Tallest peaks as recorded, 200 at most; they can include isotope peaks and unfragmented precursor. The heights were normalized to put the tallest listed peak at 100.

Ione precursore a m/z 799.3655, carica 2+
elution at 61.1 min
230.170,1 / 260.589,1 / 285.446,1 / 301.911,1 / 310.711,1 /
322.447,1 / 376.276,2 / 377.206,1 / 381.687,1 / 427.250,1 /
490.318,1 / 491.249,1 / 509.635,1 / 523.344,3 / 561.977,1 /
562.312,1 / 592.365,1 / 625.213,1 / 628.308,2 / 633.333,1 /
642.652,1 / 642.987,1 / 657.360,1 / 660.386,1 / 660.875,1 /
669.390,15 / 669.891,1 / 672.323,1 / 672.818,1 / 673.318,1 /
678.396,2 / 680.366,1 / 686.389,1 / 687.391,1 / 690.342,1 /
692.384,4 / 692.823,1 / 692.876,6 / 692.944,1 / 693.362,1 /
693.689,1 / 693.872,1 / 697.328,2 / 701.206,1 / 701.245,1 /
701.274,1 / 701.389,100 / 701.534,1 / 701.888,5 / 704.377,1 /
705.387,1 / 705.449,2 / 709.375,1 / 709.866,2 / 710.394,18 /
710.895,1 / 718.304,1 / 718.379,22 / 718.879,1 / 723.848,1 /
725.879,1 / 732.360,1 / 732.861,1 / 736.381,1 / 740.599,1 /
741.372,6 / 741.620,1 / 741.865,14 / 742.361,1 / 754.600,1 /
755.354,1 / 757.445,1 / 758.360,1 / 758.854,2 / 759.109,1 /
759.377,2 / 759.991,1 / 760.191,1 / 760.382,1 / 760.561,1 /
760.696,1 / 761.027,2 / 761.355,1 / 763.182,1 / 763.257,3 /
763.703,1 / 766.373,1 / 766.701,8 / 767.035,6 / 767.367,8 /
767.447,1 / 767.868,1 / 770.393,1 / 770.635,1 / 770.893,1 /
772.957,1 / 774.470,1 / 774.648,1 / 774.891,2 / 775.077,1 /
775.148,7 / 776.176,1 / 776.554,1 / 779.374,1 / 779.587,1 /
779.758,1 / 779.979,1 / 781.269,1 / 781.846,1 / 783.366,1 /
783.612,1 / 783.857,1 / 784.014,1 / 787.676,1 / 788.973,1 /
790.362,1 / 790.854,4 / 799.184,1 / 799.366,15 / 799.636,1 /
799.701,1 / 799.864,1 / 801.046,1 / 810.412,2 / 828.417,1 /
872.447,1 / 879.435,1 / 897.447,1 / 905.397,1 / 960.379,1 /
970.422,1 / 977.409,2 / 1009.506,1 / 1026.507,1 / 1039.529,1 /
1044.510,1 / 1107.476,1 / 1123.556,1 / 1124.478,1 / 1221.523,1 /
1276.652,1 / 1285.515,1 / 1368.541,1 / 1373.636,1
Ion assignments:
376.276 → y1 +K(+229.16)
523.344 → y2 +F
690.342 → y3 +S(+79.97)
970.422 → y5 +S(+79.97)L
1107.476 → y6 +H
1221.523 → y7 +N
377.206 → b1 +(+229.16)-M(+15.99)
491.249 → b2 +N
628.308 → b3 +H
592.365 → y3-98
672.323 → y3-18
673.318 → y3-17
705.449 → y4-98
872.447 → y5-98
1009.506 → y6-98
1123.556 → y7-98
427.250 → b2-64
697.328 → b4-98
810.412 → b5-98
977.409 → b6-98
1124.478 → b7-98
767.367 → parent-64^2
790.362 → parent-18^2
790.854 → parent-17^2
799.366 → parent^2
230.170 → tag ion
767.868 → parent-64^2 isotope
799.864 → parent^2 isotope
Sequences that fit:
* (+229.16)-M(+15.99)NHS(+79.97)LS(+79.97)FK(+229.16), probability 0.90
Theoretical neutral mass: 1596.7178 Da; Error: -0.9 ppm; Share of listed intensity explained: 17%; Cleavages seen: 6 of 7; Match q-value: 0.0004; From protein: Glutamate dehydrogenase, putative (PF3D7_0802000, Q8IAM0); Neutral mass: 1596.716 Da

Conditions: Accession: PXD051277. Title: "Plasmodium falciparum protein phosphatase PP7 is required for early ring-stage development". This sample is of Plasmodium falciparum 3D7 origin. Sample conditions: strain: 3D7 DiCre PP7-HA:loxP; material: schizonts (saponin-lysed parasite pellet); medium: RPMI 1640 with Albumax II in human erythrocytes; extract: SMOAC phosphopeptide enrichment, basic reversed-phase fractionation; tmt channels: vehicle (DMSO) vs rapamycin-induced PP7 disruption, 5 each; fraction: fraction 4. Protease for the digest: trypsin. Fragmentation by CID; spectra measured on Orbitrap Eclipse.